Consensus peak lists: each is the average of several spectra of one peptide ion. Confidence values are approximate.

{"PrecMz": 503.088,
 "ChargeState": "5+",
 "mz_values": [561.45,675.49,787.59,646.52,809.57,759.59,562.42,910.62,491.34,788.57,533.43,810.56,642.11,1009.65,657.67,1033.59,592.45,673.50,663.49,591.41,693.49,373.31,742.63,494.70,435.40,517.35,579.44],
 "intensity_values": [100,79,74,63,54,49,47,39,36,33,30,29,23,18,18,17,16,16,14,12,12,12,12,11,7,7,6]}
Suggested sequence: RPHAVLIPQPAQGHVTPMLHLAK (confidence 60%); or something else (confidence 40%)
Peak annotations:
373.31  b3-18
533.43  a5
561.45  b5
562.42  b5+i
657.67  y12-18^2
759.59  a7 or b21-18^3
787.59  b7
788.57  b7+i
809.57  y7
810.56  y7+i
910.62  y8
1009.65  y9

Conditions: Sample origin: Zea mays. Method used for fragmentation: HCD. The fragment scans are low resolution (about ±0.5 m/z).